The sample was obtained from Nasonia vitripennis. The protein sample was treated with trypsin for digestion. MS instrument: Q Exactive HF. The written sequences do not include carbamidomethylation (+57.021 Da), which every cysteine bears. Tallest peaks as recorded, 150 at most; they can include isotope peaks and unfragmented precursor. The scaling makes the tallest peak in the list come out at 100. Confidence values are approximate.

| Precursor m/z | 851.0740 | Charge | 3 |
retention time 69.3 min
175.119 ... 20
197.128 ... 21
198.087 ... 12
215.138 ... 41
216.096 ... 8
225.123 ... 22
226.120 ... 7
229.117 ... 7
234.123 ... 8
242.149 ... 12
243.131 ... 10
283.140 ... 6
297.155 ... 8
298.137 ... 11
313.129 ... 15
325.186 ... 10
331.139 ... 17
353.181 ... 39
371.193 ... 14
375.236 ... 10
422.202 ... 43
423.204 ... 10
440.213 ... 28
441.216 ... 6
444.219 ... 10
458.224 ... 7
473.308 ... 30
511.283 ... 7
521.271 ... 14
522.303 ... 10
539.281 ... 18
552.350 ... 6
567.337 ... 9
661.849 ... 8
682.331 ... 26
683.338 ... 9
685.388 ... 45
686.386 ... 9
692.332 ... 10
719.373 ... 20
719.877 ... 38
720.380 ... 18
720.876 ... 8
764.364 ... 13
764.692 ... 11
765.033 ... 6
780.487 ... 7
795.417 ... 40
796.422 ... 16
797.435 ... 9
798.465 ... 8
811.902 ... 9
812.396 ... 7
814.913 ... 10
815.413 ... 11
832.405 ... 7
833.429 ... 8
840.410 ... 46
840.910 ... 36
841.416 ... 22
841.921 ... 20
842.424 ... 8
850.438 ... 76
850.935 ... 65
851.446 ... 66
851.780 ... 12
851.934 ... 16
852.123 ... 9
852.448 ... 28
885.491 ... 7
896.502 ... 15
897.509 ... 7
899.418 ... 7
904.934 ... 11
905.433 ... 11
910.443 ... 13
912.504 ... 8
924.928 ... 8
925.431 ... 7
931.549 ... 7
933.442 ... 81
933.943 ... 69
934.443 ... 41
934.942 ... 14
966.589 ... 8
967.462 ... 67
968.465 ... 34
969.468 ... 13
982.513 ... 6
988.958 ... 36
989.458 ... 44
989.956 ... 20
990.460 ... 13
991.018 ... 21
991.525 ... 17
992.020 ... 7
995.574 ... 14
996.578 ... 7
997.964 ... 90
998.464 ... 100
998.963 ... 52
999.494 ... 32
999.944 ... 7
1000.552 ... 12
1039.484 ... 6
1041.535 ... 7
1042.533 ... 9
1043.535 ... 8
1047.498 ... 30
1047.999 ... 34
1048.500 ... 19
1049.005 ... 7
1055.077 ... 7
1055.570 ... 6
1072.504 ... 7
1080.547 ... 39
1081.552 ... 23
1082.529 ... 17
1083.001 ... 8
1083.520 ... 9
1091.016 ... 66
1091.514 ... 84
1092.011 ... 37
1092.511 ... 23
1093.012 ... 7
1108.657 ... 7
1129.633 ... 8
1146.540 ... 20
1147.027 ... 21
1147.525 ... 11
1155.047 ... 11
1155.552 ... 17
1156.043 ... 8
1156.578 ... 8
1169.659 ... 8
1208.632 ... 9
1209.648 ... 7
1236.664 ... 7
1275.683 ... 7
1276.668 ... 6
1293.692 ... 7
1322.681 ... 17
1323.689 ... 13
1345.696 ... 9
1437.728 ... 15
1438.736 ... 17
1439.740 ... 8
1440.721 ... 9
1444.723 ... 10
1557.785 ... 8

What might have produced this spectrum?
ELQSVEGEGGQDNKLGDICFSLR, very strong, 99%

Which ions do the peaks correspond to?
175.119: y1, 198.087: internal QS-H2O, 215.138: a2, 216.096: internal QS, 225.123: b2-H2O, 229.117: internal VE, 242.149: internal LQ, 243.131: b2, 353.181: b3-H2O, 371.193: b3, 375.236: y3, 440.213: b4-H2O, 441.216: b4-H2O iso1, 458.224: b4, 522.303: y4, 539.281: b5-H2O, 661.849: y11 2+, 682.331: y5, 683.338: y5 iso1, 795.417: y6, 796.422: y6 iso1, 811.902: y14 2+, 812.396: y14 2+ iso1, 840.410: y15 2+, 840.910: y15 2+ iso1, 841.416: y15 2+ iso2, 841.921: y15 2+ iso3, 904.934: y16 2+, 905.433: y16 2+ iso1, 910.443: y7, 924.928: y17-NH3 2+, 925.431: y17-NH3 2+ iso1, 933.442: y17 2+, 933.943: y17 2+ iso1, 934.443: y17 2+ iso2, 934.942: y17 2+ iso3, 967.462: y8, 968.465: y8 iso1, 969.468: y8 iso2, 988.958: y18-H2O 2+, 989.458: y18-H2O 2+ iso1, 989.956: y18-H2O 2+ iso2, 990.460: y18-H2O 2+ iso3, 997.964: y18 2+, 998.464: y18 2+ iso1, 998.963: y18 2+ iso2, 1047.498: y19 2+, 1047.999: y19 2+ iso1, 1048.500: y19 2+ iso2, 1049.005: y19 2+ iso3, 1080.547: y9, 1081.552: y9 iso1, 1091.016: y20 2+, 1091.514: y20 2+ iso1, 1092.011: y20 2+ iso2, 1092.511: y20 2+ iso3, 1146.540: y21-NH3 2+, 1155.047: y21 2+, 1155.552: y21 2+ iso1, 1156.043: y21 2+ iso2, 1208.632: y10, 1322.681: y11, 1323.689: y11 iso1, 1437.728: y12, 1438.736: y12 iso1, 1439.740: y12 iso2
Another precursor seems to contribute: GSWIKPGAVVIDCGINSIPDPTKK, 3+, precursor 851.46. Ions: 331.139: b3, 473.308: y4, 685.388: y6, 896.502: b9, 1440.721: b14, 1557.785: y14